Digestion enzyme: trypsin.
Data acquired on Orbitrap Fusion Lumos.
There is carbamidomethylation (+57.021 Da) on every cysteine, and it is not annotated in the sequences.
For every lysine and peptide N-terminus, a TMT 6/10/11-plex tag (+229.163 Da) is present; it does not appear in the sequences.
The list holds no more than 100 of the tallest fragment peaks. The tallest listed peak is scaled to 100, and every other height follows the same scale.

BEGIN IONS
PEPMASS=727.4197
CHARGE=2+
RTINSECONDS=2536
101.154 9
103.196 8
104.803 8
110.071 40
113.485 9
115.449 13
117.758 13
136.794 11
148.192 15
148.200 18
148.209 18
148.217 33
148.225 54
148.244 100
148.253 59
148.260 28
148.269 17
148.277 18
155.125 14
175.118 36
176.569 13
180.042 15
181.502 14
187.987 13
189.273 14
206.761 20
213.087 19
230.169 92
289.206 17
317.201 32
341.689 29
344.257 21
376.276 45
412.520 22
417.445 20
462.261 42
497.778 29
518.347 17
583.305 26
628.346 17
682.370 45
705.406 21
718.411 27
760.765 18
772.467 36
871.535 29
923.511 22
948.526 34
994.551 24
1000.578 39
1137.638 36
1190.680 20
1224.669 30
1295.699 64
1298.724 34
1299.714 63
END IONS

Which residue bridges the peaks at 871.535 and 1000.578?
The residue matching the gap of 129.043 is glutamate (E), residue mass 129.043.

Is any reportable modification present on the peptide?
Negative.

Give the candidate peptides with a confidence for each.
- SHEVIQALTAR, very high

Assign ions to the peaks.
110.071 immonium H, 175.118 y1, 230.169 intact tag, 289.206 a1, 317.201 b1, 462.261 b6 2+, 497.778 b7 2+, 583.305 b3, 682.370 b4, 718.411 precursor-H2O 2+, 772.467 y7, 871.535 y8, 923.511 b6, 994.551 b7, 1000.578 y9, 1137.638 y10, 1190.680 b9-H2O

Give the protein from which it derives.
N-acetylglucosamine-6-phosphate deacetylase (GTPBP3, A0ABI7WKQ7), residues 364 to 374.

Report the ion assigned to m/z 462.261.
m/z 462.261: b6 2+, the first 6 residues (SHEVIQ), charge 2+.

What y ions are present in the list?
y1, y7, y8, y9 and y10.

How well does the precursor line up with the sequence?
By calculation the m/z is 727.4199, which means an error of -0.2 ppm.